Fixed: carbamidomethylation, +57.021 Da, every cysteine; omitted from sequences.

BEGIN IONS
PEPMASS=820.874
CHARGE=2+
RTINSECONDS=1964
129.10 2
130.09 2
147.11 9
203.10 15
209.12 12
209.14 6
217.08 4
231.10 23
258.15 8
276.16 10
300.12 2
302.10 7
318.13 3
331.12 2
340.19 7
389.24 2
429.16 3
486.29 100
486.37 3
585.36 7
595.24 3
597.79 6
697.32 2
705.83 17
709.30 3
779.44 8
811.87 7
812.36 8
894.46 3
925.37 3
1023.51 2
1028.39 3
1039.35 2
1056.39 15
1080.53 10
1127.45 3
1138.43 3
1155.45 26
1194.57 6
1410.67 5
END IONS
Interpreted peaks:
129.10: y1-H2O+
130.09: y1-NH3+
147.11: y1+
203.10: a2+
217.08: int. ES
231.10: b2+
258.15: y2-H2O+
276.16: y2+
300.12: b3-H2O+
318.13: b3+
331.12: int. SEN
340.19: int. PLE
389.24: y3+
429.16: b4-H2O+
486.29: y4+
585.36: y5+
597.79: y11++
697.32: y13-NH3++
705.83: y13++
779.44: y7+
811.87: p-H2O++
812.36: p-NH3++
894.46: y8+
1023.51: y9+
1028.39: a10+
1039.35: b10-NH3+
1056.39: b10+
1080.53: y10+
1138.43: b11-NH3+
1155.45: b11+
1194.57: y11+
Peptide call: TESENGEDGHVPLEK
How sure: 99%
Alternatives: n/a
Mods: none
Calculated mass: 1639.7326 Da
Explained intensity: 88%
Bond coverage: 12 of 14
Neutral mass: 1639.733 Da
Order not shown by the fragments: T1-E2, G9-H10

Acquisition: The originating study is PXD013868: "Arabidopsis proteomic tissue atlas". Biological source: Arabidopsis thaliana. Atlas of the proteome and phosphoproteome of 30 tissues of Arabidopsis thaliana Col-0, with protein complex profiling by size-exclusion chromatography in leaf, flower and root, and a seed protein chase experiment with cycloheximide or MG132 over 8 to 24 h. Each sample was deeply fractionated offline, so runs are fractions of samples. Conditions of this sample: strain: Columbia-0; genotype: wild type. The protein sample was treated with trypsin for digestion. These are HCD spectra acquired on Q Exactive HF.